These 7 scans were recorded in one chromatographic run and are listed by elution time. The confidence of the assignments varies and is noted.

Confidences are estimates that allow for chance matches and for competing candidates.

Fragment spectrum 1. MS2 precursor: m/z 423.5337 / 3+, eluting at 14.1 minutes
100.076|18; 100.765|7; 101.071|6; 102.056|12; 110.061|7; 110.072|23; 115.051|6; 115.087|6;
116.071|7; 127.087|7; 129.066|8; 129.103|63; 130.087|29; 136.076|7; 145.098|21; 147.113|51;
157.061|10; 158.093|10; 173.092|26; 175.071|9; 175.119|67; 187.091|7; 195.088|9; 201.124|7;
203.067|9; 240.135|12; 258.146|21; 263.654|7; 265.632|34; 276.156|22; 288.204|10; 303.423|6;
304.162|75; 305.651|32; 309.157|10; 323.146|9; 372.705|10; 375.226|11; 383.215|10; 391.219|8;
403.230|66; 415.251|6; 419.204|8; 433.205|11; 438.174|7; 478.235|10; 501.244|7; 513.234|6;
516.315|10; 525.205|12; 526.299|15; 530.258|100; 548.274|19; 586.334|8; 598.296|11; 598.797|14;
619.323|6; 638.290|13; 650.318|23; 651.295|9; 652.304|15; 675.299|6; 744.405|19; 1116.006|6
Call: SDGHQLTPEER
How sure: firm, 98%
Mods: none | Observed mass: 1267.579 Da
Ions assigned:
100.076|18 = none; 100.765|7 = none; 101.071|6 = imm(Q); 102.056|12 = imm(E); 110.061|7 = none; 110.072|23 = imm(H); 115.051|6 = none; 115.087|6 = none;
116.071|7 = none; 127.087|7 = none; 129.066|8 = none; 129.103|63 = none; 130.087|29 = none; 136.076|7 = none; 145.098|21 = none; 147.113|51 = none;
157.061|10 = none; 158.093|10 = y1-NH3; 173.092|26 = none; 175.071|9 = a2; 175.119|67 = y1; 187.091|7 = none; 195.088|9 = none; 201.124|7 = none;
203.067|9 = b2; 240.135|12 = none; 258.146|21 = none; 263.654|7 = none; 265.632|34 = y4²⁺; 276.156|22 = none; 288.204|10 = none; 303.423|6 = none;
304.162|75 = y2; 305.651|32 = none; 309.157|10 = none; 323.146|9 = int(GHQ); 372.705|10 = none; 375.226|11 = none; 383.215|10 = none; 391.219|8 = none;
403.230|66 = none; 415.251|6 = none; 419.204|8 = none; 433.205|11 = y3; 438.174|7 = int(DGHQ); 478.235|10 = none; 501.244|7 = none; 513.234|6 = y4-NH3;
516.315|10 = none; 525.205|12 = b5; 526.299|15 = none; 530.258|100 = y4; 548.274|19 = none; 586.334|8 = none; 598.296|11 = none; 598.797|14 = none;
619.323|6 = none; 638.290|13 = b6; 650.318|23 = none; 651.295|9 = none; 652.304|15 = none; 675.299|6 = none; 744.405|19 = none; 1116.006|6 = none

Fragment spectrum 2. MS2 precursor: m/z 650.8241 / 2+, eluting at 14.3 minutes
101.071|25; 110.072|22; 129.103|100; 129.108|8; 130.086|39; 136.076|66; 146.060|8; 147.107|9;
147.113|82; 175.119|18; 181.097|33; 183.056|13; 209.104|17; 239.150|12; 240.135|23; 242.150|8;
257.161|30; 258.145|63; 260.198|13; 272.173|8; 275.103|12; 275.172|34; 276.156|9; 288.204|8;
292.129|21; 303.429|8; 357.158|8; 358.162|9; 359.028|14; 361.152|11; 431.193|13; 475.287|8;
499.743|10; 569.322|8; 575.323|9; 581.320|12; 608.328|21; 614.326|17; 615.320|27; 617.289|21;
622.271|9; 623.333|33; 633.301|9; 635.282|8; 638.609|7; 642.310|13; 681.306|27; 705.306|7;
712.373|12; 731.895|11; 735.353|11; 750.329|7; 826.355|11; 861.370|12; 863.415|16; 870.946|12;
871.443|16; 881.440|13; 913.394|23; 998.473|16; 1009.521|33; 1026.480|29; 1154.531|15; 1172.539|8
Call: KDNFNMYLQK
How sure: fair, 80%
Not ruled out: something else (speculative, 20%)
Observed mass: 1299.634 Da
Ions assigned:
101.071|25 = imm(Q); 110.072|22 = none; 129.103|100 = y1-H2O; 129.108|8 = none; 130.086|39 = y1-NH3; 136.076|66 = imm(Y); 146.060|8 = none; 147.107|9 = none;
147.113|82 = y1; 175.119|18 = none; 181.097|33 = none; 183.056|13 = none; 209.104|17 = none; 239.150|12 = none; 240.135|23 = none; 242.150|8 = none;
257.161|30 = y2-H2O; 258.145|63 = y2-NH3; 260.198|13 = none; 272.173|8 = none; 275.103|12 = none; 275.172|34 = y2; 276.156|9 = none; 288.204|8 = none;
292.129|21 = none; 303.429|8 = none; 357.158|8 = none; 358.162|9 = none; 359.028|14 = none; 361.152|11 = none; 431.193|13 = none; 475.287|8 = none;
499.743|10 = none; 569.322|8 = none; 575.323|9 = none; 581.320|12 = none; 608.328|21 = none; 614.326|17 = none; 615.320|27 = none; 617.289|21 = none;
622.271|9 = none; 623.333|33 = none; 633.301|9 = none; 635.282|8 = none; 638.609|7 = none; 642.310|13 = p-NH3²⁺; 681.306|27 = none; 705.306|7 = none;
712.373|12 = none; 731.895|11 = none; 735.353|11 = none; 750.329|7 = b6; 826.355|11 = none; 861.370|12 = none; 863.415|16 = none; 870.946|12 = none;
871.443|16 = none; 881.440|13 = none; 913.394|23 = b7; 998.473|16 = a8; 1009.521|33 = none; 1026.480|29 = b8; 1154.531|15 = b9; 1172.539|8 = y9

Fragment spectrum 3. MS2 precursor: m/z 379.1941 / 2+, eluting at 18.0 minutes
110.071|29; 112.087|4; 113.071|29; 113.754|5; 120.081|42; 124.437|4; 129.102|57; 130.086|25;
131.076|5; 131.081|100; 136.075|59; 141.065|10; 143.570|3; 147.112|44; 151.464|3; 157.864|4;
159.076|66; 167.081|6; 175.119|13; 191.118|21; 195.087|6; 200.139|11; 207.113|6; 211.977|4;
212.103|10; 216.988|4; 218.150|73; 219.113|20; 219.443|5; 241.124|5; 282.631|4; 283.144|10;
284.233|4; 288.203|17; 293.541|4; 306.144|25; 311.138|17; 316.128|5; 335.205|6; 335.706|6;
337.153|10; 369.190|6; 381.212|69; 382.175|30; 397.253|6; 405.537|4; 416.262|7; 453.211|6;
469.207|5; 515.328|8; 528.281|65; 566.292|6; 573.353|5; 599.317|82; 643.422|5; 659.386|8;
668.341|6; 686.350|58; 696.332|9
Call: ASAFYAK
How sure: good, 90%
Mods: none | Observed mass: 756.374 Da
Ions assigned:
110.071|29 = none; 112.087|4 = none; 113.071|29 = none; 113.754|5 = none; 120.081|42 = imm(F); 124.437|4 = none; 129.102|57 = y1-H2O; 130.086|25 = y1-NH3;
131.076|5 = none; 131.081|100 = a2; 136.075|59 = imm(Y); 141.065|10 = b2-H2O; 143.570|3 = none; 147.112|44 = y1; 151.464|3 = none; 157.864|4 = none;
159.076|66 = b2; 167.081|6 = none; 175.119|13 = none; 191.118|21 = int(AF-CO); 195.087|6 = none; 200.139|11 = y2-H2O; 207.113|6 = none; 211.977|4 = none;
212.103|10 = b3-H2O; 216.988|4 = none; 218.150|73 = y2; 219.113|20 = int(AF); 219.443|5 = none; 241.124|5 = none; 282.631|4 = none; 283.144|10 = int(FY-CO);
284.233|4 = none; 288.203|17 = none; 293.541|4 = none; 306.144|25 = int(SAF); 311.138|17 = int(FY); 316.128|5 = none; 335.205|6 = none; 335.706|6 = none;
337.153|10 = none; 369.190|6 = none; 381.212|69 = y3; 382.175|30 = int(AFY); 397.253|6 = none; 405.537|4 = none; 416.262|7 = none; 453.211|6 = int(AFYA);
469.207|5 = int(SAFY); 515.328|8 = none; 528.281|65 = y4; 566.292|6 = none; 573.353|5 = none; 599.317|82 = y5; 643.422|5 = none; 659.386|8 = none;
668.341|6 = y6-H2O; 686.350|58 = y6; 696.332|9 = none

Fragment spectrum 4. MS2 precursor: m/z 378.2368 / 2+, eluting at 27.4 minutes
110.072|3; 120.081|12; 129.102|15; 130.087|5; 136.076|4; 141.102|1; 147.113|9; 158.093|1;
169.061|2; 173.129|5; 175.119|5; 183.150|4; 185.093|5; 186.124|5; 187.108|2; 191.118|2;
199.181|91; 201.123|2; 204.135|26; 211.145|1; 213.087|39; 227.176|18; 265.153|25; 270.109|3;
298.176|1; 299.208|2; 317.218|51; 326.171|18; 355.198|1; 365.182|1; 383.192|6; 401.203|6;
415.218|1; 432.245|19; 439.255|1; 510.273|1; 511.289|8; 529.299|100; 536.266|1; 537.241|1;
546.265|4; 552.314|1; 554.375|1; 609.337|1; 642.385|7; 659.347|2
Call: LIPDAVK
How sure: firm, 99%
Mods: none | Observed mass: 754.459 Da
Ions assigned:
110.072|3 = none; 120.081|12 = none; 129.102|15 = y1-H2O; 130.087|5 = y1-NH3; 136.076|4 = none; 141.102|1 = none; 147.113|9 = y1; 158.093|1 = none;
169.061|2 = none; 173.129|5 = none; 175.119|5 = none; 183.150|4 = int(IP-CO); 185.093|5 = int(PD-CO); 186.124|5 = none; 187.108|2 = none; 191.118|2 = none;
199.181|91 = a2; 201.123|2 = none; 204.135|26 = none; 211.145|1 = int(IP); 213.087|39 = int(PD); 227.176|18 = b2; 265.153|25 = y5²⁺; 270.109|3 = none;
298.176|1 = none; 299.208|2 = y3-H2O; 317.218|51 = y3; 326.171|18 = int(IPD); 355.198|1 = none; 365.182|1 = none; 383.192|6 = int(PDAV); 401.203|6 = none;
415.218|1 = y4-NH3; 432.245|19 = y4; 439.255|1 = b4; 510.273|1 = none; 511.289|8 = y5-H2O; 529.299|100 = y5; 536.266|1 = none; 537.241|1 = none;
546.265|4 = none; 552.314|1 = none; 554.375|1 = none; 609.337|1 = none; 642.385|7 = y6; 659.347|2 = none

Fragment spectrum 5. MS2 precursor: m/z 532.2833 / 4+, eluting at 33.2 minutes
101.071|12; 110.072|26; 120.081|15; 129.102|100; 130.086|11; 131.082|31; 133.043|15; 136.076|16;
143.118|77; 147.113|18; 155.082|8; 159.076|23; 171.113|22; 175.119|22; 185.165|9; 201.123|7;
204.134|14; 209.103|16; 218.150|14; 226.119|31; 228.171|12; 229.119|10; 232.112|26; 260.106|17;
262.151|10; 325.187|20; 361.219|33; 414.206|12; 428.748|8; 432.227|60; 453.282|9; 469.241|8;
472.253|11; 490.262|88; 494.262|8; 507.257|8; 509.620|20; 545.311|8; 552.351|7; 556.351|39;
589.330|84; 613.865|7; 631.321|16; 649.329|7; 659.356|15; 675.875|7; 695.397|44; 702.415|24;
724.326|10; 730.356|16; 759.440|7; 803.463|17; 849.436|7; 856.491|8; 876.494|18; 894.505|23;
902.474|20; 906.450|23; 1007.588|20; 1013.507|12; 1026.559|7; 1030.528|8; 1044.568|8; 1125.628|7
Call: AVC(cam)VLKGDGPVQGTIHFEAK
How sure: good, 90%
Mods: carbamidomethylation on C3 | Observed mass: 2125.104 Da
Ions assigned:
101.071|12 = imm(Q); 110.072|26 = imm(H); 120.081|15 = imm(F); 129.102|100 = y1-H2O; 130.086|11 = y1-NH3; 131.082|31 = none; 133.043|15 = imm(C(cam)); 136.076|16 = none;
143.118|77 = a2; 147.113|18 = y1; 155.082|8 = none; 159.076|23 = none; 171.113|22 = b2; 175.119|22 = none; 185.165|9 = none; 201.123|7 = y2-NH3;
204.134|14 = none; 209.103|16 = none; 218.150|14 = y2; 226.119|31 = none; 228.171|12 = none; 229.119|10 = none; 232.112|26 = none; 260.106|17 = none;
262.151|10 = none; 325.187|20 = int(PVQ); 361.219|33 = none; 414.206|12 = none; 428.748|8 = none; 432.227|60 = none; 453.282|9 = none; 469.241|8 = none;
472.253|11 = none; 490.262|88 = none; 494.262|8 = y4; 507.257|8 = y9-NH3²⁺; 509.620|20 = none; 545.311|8 = none; 552.351|7 = none; 556.351|39 = none;
589.330|84 = none; 613.865|7 = none; 631.321|16 = y5; 649.329|7 = none; 659.356|15 = none; 675.875|7 = none; 695.397|44 = none; 702.415|24 = none;
724.326|10 = none; 730.356|16 = none; 759.440|7 = none; 803.463|17 = none; 849.436|7 = none; 856.491|8 = none; 876.494|18 = none; 894.505|23 = none;
902.474|20 = y8; 906.450|23 = none; 1007.588|20 = none; 1013.507|12 = y9-NH3; 1026.559|7 = none; 1030.528|8 = y9; 1044.568|8 = none; 1125.628|7 = none

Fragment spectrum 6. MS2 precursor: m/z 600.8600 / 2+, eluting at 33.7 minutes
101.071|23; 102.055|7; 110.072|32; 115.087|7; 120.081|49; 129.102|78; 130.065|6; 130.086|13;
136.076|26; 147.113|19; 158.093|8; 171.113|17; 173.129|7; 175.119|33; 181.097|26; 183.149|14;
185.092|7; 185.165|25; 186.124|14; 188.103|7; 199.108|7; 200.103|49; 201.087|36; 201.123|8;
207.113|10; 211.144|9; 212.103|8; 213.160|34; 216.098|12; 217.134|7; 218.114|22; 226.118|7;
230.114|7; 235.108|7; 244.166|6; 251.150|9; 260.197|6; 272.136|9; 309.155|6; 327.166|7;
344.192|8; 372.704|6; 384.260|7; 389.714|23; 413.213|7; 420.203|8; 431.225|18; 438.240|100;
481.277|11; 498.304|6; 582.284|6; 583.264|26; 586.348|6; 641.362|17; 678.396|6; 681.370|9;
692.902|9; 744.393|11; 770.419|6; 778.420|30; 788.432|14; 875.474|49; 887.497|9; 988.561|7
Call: VLLPPSGPPAPR
How sure: good, 85%
Not ruled out: something else (speculative, 15%)
Mods: none | Organism: Homo sapiens | Observed mass: 1199.705 Da
Ions assigned:
101.071|23 = none; 102.055|7 = none; 110.072|32 = none; 115.087|7 = none; 120.081|49 = none; 129.102|78 = none; 130.065|6 = none; 130.086|13 = none;
136.076|26 = none; 147.113|19 = none; 158.093|8 = y1-NH3; 171.113|17 = none; 173.129|7 = none; 175.119|33 = y1; 181.097|26 = none; 183.149|14 = none;
185.092|7 = none; 185.165|25 = a2; 186.124|14 = none; 188.103|7 = none; 199.108|7 = none; 200.103|49 = none; 201.087|36 = none; 201.123|8 = none;
207.113|10 = none; 211.144|9 = none; 212.103|8 = none; 213.160|34 = b2; 216.098|12 = none; 217.134|7 = none; 218.114|22 = none; 226.118|7 = none;
230.114|7 = none; 235.108|7 = none; 244.166|6 = none; 251.150|9 = none; 260.197|6 = none; 272.136|9 = none; 309.155|6 = none; 327.166|7 = none;
344.192|8 = none; 372.704|6 = none; 384.260|7 = none; 389.714|23 = y8²⁺; 413.213|7 = none; 420.203|8 = none; 431.225|18 = none; 438.240|100 = y9²⁺;
481.277|11 = none; 498.304|6 = none; 582.284|6 = none; 583.264|26 = none; 586.348|6 = none; 641.362|17 = none; 678.396|6 = none; 681.370|9 = y7;
692.902|9 = none; 744.393|11 = none; 770.419|6 = none; 778.420|30 = y8; 788.432|14 = none; 875.474|49 = y9; 887.497|9 = none; 988.561|7 = y10

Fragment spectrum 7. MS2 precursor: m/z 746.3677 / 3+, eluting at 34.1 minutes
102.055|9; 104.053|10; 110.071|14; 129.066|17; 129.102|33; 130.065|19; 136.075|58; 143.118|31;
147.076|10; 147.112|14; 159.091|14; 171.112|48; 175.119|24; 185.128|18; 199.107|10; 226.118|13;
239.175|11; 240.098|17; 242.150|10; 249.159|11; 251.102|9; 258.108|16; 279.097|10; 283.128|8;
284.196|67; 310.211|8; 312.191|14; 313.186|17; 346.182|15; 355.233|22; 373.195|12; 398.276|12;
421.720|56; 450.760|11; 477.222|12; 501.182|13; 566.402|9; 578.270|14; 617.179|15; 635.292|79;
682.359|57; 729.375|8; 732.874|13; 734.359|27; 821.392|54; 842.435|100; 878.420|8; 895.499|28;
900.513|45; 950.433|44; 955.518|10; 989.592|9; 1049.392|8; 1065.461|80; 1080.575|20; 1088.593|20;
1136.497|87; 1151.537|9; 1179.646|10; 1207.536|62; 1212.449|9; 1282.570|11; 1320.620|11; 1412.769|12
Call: YLDKTEQWSMLPPETKDR
How sure: good, 90%
Mods: none | Observed mass: 2236.081 Da
Ions assigned:
102.055|9 = imm(E); 104.053|10 = imm(M); 110.071|14 = none; 129.066|17 = none; 129.102|33 = none; 130.065|19 = none; 136.075|58 = imm(Y); 143.118|31 = none;
147.076|10 = none; 147.112|14 = none; 159.091|14 = imm(W); 171.112|48 = none; 175.119|24 = y1; 185.128|18 = none; 199.107|10 = none; 226.118|13 = none;
239.175|11 = none; 240.098|17 = none; 242.150|10 = none; 249.159|11 = a2; 251.102|9 = none; 258.108|16 = none; 279.097|10 = none; 283.128|8 = none;
284.196|67 = none; 310.211|8 = none; 312.191|14 = none; 313.186|17 = none; 346.182|15 = none; 355.233|22 = none; 373.195|12 = y6²⁺; 398.276|12 = none;
421.720|56 = y7²⁺; 450.760|11 = none; 477.222|12 = none; 501.182|13 = none; 566.402|9 = none; 578.270|14 = none; 617.179|15 = none; 635.292|79 = none;
682.359|57 = none; 729.375|8 = none; 732.874|13 = none; 734.359|27 = none; 821.392|54 = none; 842.435|100 = y7; 878.420|8 = b7; 895.499|28 = none;
900.513|45 = none; 950.433|44 = none; 955.518|10 = y8; 989.592|9 = none; 1049.392|8 = none; 1065.461|80 = none; 1080.575|20 = none; 1088.593|20 = none;
1136.497|87 = none; 1151.537|9 = b9; 1179.646|10 = none; 1207.536|62 = none; 1212.449|9 = none; 1282.570|11 = b10; 1320.620|11 = none; 1412.769|12 = none
Likely co-fragmented peptide: GILAADESVGTMGNR/2 at m/z 745.86, with b2 171.112, b3 284.196, y3 346.182, b4 355.233, y4 477.222, y5 578.270, y6 635.292, y7 734.359, y8 821.392, y9 950.433, y10 1065.461, y11 1136.497, y12 1207.536, y13 1320.620

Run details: Protease used: trypsin. The experiment used Q Exactive HF-X as its mass spectrometer.